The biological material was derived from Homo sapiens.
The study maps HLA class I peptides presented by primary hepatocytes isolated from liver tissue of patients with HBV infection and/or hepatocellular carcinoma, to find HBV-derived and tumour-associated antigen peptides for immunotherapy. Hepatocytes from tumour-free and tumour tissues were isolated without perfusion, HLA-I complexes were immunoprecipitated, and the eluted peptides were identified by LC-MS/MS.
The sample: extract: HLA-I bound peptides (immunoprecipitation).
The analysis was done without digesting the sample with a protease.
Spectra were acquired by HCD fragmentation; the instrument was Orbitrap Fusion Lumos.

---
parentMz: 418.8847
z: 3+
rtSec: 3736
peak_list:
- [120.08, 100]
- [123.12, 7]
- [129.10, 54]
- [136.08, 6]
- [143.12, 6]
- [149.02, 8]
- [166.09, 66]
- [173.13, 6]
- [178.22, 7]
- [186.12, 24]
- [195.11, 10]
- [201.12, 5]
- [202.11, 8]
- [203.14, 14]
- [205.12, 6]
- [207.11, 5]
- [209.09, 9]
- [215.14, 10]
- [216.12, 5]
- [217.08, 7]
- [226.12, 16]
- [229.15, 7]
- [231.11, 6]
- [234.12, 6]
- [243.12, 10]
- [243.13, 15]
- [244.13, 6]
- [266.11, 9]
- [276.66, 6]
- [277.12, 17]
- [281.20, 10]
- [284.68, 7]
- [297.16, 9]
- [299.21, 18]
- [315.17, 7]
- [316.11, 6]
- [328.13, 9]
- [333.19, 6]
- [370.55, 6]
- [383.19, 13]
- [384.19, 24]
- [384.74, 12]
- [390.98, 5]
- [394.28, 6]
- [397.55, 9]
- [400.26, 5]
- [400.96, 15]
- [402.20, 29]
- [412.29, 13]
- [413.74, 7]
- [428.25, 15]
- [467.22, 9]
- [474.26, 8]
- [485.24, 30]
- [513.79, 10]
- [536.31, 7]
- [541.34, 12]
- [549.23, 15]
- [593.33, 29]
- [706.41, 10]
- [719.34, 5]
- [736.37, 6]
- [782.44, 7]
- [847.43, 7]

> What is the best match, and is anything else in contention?
DKGTM[Oxidation]LGKIEF, 99%

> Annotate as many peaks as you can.
120.08: imm(F), 166.09: y1, 226.12: b2-H2O, 244.13: b2, 266.11: b5-H2O²⁺, 277.12: y2-H2O, 299.21: int. LGK, 384.19: b4-H2O, 397.55: p-CH4SO³⁺, 402.20: b4, 412.29: int. LGKI, 428.25: int. GKIE, 485.24: b5-CH4SO, 536.31: y4, 549.23: b5, 593.33: y5, 706.41: y6, 719.34: b7, 847.43: b8

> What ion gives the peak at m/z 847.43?
The ion b8 accounts for m/z 847.43: the first 8 residues (DKGTMLGK), charge 1+.

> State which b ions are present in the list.
b2, b4, b5, b7 and b8.

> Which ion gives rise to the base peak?
mz=120.08; ion=imm(F); description=the immonium ion of phenylalanine

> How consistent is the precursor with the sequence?
Calc. m/z 418.8848, error -0.2 ppm.